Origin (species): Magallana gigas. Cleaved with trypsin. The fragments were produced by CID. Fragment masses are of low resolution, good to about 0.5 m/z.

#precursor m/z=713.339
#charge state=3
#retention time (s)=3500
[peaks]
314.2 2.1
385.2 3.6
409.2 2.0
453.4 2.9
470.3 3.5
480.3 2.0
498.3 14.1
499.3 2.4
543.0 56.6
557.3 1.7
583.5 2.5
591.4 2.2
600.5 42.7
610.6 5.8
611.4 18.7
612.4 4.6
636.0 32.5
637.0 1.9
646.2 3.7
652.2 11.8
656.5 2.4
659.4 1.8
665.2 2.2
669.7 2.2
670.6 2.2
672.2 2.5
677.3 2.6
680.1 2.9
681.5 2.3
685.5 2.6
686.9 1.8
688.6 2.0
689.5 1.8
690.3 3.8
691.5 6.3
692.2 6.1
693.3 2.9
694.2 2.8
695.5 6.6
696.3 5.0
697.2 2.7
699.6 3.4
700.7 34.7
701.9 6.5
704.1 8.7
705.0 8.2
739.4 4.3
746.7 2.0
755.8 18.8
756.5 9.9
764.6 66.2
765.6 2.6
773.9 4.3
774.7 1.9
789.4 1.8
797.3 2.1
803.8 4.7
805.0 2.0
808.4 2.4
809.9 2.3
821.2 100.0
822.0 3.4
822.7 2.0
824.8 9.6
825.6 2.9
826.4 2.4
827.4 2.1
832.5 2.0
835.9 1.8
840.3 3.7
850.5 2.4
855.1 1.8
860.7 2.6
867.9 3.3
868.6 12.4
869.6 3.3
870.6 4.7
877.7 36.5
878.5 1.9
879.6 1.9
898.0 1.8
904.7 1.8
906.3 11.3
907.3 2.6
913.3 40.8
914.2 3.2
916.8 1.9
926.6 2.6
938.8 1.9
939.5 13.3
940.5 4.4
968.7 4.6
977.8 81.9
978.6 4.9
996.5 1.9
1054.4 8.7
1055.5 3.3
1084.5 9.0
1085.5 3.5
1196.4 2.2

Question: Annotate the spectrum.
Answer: 1084.5 is y_9 | 543.0 is y_9^2 | 600.5 is y_10^2 +D | 636.0 is y_11^2 +A | 700.7 is y_12^2 +E | 764.6 is y_13^2 +Q | 821.2 is y_14^2 +I | 877.7 is y_15^2 +L | 913.3 is y_16^2 +A | 977.8 is y_17^2 +E | 652.2 is y_17^3 | 314.2 is b_3 +ALE | 385.2 is b_4 +A | 498.3 is b_5 +L | 611.4 is b_6 +I | 739.4 is b_7 +Q | 939.5 is b_9 +EA | 826.4 is y_6-NH3 | 480.3 is b_5-H2O | 850.5 is b_8-H2O | 868.6 is b_8 or y_15-H2O^2 | 499.3 is b_5 iso1 | 612.4 is b_6 iso1 | 940.5 is b_9 iso1 | 1085.5 is y_9 iso1

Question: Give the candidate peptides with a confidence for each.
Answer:
#1 ALEALIQEADPGSDYRM(+15.99)DK (prob. 0.95)

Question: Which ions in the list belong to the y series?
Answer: y9, y10, y11, y12, y13, y14, y15, y16 and y17.

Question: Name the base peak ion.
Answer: That peak, m/z 821.2, is y_14^2: the last 14 residues (IQEADPGSDYRMDK), charge 2+.